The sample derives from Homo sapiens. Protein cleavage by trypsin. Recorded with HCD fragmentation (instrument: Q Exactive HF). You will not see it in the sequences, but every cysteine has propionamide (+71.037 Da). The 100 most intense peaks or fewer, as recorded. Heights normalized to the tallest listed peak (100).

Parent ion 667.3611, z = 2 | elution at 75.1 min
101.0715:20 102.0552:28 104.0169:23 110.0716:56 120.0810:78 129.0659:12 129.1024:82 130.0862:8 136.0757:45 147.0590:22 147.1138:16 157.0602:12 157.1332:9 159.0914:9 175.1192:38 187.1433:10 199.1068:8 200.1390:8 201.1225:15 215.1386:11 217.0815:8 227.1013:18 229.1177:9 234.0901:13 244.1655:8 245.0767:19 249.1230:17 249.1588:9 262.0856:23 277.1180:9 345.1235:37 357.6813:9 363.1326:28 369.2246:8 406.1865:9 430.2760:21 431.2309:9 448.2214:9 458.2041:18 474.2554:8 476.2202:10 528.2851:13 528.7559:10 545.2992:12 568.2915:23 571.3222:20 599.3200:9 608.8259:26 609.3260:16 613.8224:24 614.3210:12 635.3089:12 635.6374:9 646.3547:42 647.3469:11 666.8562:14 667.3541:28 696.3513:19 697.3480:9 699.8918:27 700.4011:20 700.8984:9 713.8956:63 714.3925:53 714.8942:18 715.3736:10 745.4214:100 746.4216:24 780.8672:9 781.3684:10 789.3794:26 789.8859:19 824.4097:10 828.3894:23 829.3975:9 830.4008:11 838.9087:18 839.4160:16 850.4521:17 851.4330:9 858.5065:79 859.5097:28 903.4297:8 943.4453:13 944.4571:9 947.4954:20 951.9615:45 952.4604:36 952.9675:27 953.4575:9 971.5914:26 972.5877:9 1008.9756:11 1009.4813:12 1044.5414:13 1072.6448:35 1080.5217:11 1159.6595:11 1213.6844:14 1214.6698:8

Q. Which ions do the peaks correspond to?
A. 147.0590 -> a1, 175.1192 -> y1, 234.0901 -> a2, 262.0856 -> b2, 345.1235 -> b3-H2O, 363.1326 -> b3, 430.2760 -> y4, 448.2214 -> a4, 458.2041 -> b4-H2O, 476.2202 -> b4, 528.2851 -> y5-NH3, 545.2992 -> y5, 571.3222 -> y11-H2O(2+), 646.3547 -> y6, 745.4214 -> y7, 746.4216 -> y7 isotope, 858.5065 -> y8, 859.5097 -> y8 isotope, 971.5914 -> y9, 972.5877 -> y9 isotope, 1072.6448 -> y10, 1159.6595 -> y11

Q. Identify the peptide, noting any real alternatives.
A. CSTLIVTDLAAR (high)

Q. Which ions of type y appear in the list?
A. y1, y4, y5, y6, y7, y8, y9, y10 and y11.

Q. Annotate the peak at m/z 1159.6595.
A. The ion y11 accounts for m/z 1159.6595: the last 11 residues (STLIVTDLAAR), charge 1+.